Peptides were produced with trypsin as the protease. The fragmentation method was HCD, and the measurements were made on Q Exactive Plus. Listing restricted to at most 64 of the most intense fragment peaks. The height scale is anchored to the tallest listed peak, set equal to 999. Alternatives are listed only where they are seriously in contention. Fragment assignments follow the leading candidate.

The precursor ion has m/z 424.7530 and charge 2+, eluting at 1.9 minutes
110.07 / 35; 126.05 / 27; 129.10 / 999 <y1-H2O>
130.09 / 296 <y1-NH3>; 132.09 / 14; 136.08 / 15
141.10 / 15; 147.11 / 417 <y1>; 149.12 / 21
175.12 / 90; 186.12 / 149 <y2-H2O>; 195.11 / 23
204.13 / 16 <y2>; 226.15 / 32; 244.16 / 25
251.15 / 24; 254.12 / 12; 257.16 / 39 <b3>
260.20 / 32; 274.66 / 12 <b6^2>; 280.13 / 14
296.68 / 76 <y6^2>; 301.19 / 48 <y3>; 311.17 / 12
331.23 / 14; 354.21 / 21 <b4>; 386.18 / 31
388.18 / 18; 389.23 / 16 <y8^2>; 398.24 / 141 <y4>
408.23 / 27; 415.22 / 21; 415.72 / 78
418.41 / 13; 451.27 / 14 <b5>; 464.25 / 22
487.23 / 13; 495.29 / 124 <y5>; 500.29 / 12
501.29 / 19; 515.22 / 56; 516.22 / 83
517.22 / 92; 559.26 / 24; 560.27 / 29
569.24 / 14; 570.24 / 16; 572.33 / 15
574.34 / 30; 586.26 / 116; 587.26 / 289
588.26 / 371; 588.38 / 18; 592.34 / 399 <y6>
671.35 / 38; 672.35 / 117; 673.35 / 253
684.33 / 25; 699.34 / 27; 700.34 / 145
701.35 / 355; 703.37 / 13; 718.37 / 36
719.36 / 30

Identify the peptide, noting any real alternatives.
AGKPPPPGK
Estimated confidence: almost certain

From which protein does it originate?
E3 SUMO-protein ligase CBX4 (CBX4, O00257), residues 138 to 146.

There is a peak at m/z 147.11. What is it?
Assignment for m/z 147.11: y1, i.e. the last residue (K), charge 1+.

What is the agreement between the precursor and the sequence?
The deviation from the calculated m/z of 424.7531 is -0.2 ppm.